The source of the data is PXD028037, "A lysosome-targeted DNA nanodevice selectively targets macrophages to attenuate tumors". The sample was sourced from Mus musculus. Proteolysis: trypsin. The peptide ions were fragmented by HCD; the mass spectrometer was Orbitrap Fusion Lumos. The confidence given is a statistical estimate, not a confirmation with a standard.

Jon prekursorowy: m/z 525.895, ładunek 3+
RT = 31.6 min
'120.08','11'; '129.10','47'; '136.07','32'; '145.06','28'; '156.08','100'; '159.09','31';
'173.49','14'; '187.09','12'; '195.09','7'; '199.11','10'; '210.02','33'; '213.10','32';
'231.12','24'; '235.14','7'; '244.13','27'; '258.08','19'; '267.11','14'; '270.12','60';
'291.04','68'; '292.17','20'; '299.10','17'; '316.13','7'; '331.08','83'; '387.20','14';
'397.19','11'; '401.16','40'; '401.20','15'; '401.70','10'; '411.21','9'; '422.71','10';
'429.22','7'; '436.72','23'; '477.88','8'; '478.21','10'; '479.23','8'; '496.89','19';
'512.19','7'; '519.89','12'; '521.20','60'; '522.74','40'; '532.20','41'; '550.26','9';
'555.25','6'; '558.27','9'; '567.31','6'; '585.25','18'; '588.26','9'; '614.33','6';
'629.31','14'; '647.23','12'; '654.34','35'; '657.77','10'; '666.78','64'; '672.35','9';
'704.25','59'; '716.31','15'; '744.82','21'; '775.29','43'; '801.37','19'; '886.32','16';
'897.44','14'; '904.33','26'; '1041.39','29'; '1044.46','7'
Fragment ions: 156.08 y1 +H, 213.10 y2 +G, 270.12 y3 +G, 401.16 y4 +M, 532.20 y5 +M, 647.23 y6 +D, 704.25 y7 +G, 775.29 y8 +A, 904.33 y9 +E, 1041.39 y10 +H, 521.20 y10²⁺, 585.25 y11²⁺ +K, 666.78 y12²⁺ +Y, 716.31 y13²⁺ +V, 477.88 y13³⁺, 744.82 y14²⁺ +G, 496.89 y14³⁺, 145.06 b2 +SG, 244.13 b3 +V, 672.35 b6 +YKH, 401.20 b7²⁺ +E, 436.72 b8²⁺ +A, 522.74 b10²⁺ +GD, 588.26 b11²⁺ +M, 886.32 y9-H2O, 512.19 y10-H2O²⁺, 657.77 y12-H2O²⁺, 654.34 b6-H2O, 519.89 prec-H2O³⁺, 267.11 int(HE), 292.17 int(YK), 429.22 int(YKH), 558.27 int(YKHE), 136.07 imm. Y, 478.21 y13³⁺ iso1
Possible sequences:
1. SGVYKHEAGDMMGGH (99%)
Modifications: none
Elemental formula: C65H98N20O22S2
Calculated mass: 1574.6606 Da
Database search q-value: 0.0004
Protein's organism: Mus musculus
Cleavage: one end was not made by the enzyme
Order not shown by the fragments: none